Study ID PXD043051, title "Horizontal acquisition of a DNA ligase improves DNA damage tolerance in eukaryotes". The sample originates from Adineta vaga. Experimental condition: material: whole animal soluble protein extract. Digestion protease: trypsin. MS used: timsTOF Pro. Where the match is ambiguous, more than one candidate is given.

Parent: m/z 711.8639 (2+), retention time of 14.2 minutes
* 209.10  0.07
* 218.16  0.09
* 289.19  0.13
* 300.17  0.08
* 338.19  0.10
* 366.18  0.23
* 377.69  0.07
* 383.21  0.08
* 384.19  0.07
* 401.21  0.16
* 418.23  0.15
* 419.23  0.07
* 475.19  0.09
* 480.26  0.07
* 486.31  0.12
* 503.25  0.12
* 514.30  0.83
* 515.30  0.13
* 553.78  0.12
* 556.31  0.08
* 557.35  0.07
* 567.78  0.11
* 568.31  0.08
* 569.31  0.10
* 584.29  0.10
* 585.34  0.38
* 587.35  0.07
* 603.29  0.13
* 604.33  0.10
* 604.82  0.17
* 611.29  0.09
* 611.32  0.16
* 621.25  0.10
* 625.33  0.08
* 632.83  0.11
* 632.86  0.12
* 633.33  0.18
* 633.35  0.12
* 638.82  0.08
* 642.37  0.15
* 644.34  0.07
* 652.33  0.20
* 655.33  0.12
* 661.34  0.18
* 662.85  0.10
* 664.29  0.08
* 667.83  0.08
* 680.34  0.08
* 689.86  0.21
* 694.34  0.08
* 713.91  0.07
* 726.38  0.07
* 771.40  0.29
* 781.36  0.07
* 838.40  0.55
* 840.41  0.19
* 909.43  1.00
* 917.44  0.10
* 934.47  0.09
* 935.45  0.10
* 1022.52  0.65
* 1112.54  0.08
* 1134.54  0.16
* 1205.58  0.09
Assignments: 289.19 -> y3+ | 300.17 -> int(GGK[+57.0215]) | 377.69 -> b8-NH3++ | 383.21 -> b4-H2O+ | 384.19 -> b4-NH3+ | 401.21 -> b4+ | 418.23 -> y4+ | 486.31 -> a5+ | 503.25 -> b10++ | 514.30 -> b5+ | 567.78 -> b11++ | 568.31 -> b6-NH3+ | 585.34 -> b6+ | 603.29 -> b12++ | 604.33 -> y11++ | 625.33 -> b7-NH3+ | 632.83 -> y12++ | 638.82 -> b13++ | 642.37 -> b7+ | 652.33 -> y6+ | 661.34 -> y13++ | 771.40 -> b8+ | 838.40 -> y8+ | 909.43 -> y9+ | 917.44 -> b9-NH3+ | 934.47 -> b9+ | 1022.52 -> y10+ | 1134.54 -> b11+ | 1205.58 -> b12+
Matches:
  TGGK[+57.0215]LAGEYAEAAK, 0.75
Measured neutral mass: 1421.713 Da